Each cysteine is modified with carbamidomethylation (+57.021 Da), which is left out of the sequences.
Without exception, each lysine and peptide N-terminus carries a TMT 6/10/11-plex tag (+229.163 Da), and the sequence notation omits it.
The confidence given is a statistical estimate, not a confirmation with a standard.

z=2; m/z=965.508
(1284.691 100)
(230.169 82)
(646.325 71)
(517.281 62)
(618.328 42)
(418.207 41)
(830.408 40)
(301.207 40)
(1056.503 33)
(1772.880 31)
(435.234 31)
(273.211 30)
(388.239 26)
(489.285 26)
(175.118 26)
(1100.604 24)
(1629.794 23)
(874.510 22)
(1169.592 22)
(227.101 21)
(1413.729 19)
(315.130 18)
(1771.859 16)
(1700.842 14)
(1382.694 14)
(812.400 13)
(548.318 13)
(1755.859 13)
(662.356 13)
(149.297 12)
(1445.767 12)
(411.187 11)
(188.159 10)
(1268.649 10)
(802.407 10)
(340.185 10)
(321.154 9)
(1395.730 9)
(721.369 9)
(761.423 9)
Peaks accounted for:
y1 +R: 175.12
y3 +PY: 435.23
y4 +L: 548.32
y5 +N: 662.36
y6 +V: 761.42
y7 +L: 874.51
y9 +PE: 1100.60
y11 +PS: 1284.69
y12 +E: 1413.73
y14 +SE: 1629.79
b1 +A: 301.21
b2 +S: 388.24
b3 +E: 517.28
b4 +E: 646.33
b6 +PS: 830.41
b8 +PE: 1056.50
b9 +L: 1169.59
b10 +V: 1268.65
b11 +N: 1382.69
y2-NH3: 321.15
y3-NH3: 418.21
y12-H2O: 1395.73
b6-H2O: 812.40
a1: 273.21
a3: 489.29
a4: 618.33
a6: 802.41
EP internal: 227.10
PEL internal: 340.19
EPSP internal: 411.19
cleaved tag: 230.17
Suggested sequence: ASEEPSPELVNLPYR
Est. probability: 99%
Next best: nothing close
Formula: C83[13C]4H137N20[15N]O28; Monoisotopic mass: 1929.0046 Da; Intensity explained: 87%; Bond coverage: 11 of 14; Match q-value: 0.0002; Precursor neutral mass: 1929.001 Da; Residues the ladder does not order: P5-S6, P7-E8, P13-Y14

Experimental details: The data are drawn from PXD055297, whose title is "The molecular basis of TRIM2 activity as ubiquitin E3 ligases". Species in the dataset: Homo sapiens and Mus musculus. Sample conditions: method: TMT isobaric labelling, high pH reversed-phase fractionation, nanoLC-MS/MS DDA; fraction: fraction 7. Proteolysis: trypsin. The data were collected using HCD fragmentation.